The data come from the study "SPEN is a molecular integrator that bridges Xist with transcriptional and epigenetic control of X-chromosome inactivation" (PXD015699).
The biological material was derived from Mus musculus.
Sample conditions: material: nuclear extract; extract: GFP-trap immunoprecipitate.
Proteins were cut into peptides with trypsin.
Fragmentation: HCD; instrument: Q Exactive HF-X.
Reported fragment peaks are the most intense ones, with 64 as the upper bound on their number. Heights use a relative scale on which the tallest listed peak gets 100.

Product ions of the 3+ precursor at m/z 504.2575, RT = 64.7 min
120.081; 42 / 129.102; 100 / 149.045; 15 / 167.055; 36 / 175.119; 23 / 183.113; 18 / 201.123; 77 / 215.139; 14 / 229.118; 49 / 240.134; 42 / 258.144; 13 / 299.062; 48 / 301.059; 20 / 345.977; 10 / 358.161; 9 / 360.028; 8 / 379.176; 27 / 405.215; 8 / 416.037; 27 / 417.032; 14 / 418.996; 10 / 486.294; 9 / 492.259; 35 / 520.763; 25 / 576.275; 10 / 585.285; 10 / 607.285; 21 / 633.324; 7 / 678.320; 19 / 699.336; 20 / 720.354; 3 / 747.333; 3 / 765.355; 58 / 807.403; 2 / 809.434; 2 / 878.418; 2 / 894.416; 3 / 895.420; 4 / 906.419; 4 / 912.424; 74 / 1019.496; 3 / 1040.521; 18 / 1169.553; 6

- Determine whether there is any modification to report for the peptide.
  No, nothing to report.

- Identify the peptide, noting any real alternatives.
  IDIEKFSADLTCR (99%)

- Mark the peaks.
  120.081  imm. F
175.119  y1+
201.123  a2+
215.139  internal-LT
229.118  b2+
240.134  internal-EK-H2O
258.144  internal-EK
358.161  internal-DIE
379.176  y3+
405.215  internal-EKF
492.259  y4+
520.763  y9++
576.275  y10-H2O++
585.285  y10++
607.285  y5+
678.320  y6+
699.336  y12++
765.355  y7+
894.416  y8-H2O+
912.424  y8+
1019.496  b9+
1040.521  y9+
1169.553  y10+

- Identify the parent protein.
  Transcription elongation factor SPT6 (Supt6h, Q62383), residues 1270 to 1282; number of other genes with the same peptide: 1.

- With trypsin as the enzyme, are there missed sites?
  Uncut after K5; total 1.